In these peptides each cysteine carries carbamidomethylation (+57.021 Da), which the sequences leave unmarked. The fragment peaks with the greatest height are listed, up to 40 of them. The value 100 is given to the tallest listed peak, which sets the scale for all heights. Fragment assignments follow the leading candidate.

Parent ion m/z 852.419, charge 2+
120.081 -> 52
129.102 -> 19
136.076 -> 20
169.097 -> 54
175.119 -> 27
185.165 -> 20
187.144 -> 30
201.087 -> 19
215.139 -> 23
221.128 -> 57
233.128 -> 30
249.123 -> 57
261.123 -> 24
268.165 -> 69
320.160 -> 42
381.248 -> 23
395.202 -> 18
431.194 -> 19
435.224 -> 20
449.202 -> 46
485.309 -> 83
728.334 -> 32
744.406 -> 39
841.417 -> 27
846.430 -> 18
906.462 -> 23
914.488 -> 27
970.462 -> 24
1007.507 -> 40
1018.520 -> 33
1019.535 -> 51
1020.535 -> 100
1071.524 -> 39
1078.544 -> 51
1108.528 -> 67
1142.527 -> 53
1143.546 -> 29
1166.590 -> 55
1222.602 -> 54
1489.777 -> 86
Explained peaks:
* 120.08 = immonium F
* 136.08 = immonium Y
* 175.12 = y(1)+
* 221.13 = a(2)+
* 249.12 = b(2)+
* 320.16 = b(3)+
* 395.20 = y(3)+
* 431.19 = b(4)-H2O+
* 449.20 = b(4)+
* 728.33 = y(6)+
* 841.42 = y(7)+
* 906.46 = y(8)-CH4SO+
* 970.46 = y(8)+
* 1007.51 = y(9)-CH4SO+
* 1071.52 = y(9)+
* 1078.54 = y(10)-CH4SO+
Plausible peptides: {"TFAEIATEISM[Oxidation]VGYR": "99%"}
Theoretical neutral mass: 1702.8236 Da
Matched intensity: 36%
Bond coverage: 9 of 14
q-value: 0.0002
Species: Drosophila melanogaster
Measured neutral mass: 1702.823 Da
Order taken from the database: T1-F2, I5-A6, S10-V12, G13-Y14

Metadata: Organism of origin: Drosophila melanogaster. Recorded for this sample: strain: w1118; material: sperm from seminal vesicles; time: 7 days old; medium: cornmeal medium. The protein sample was treated with trypsin for digestion. Acquisition instrument: Q Exactive.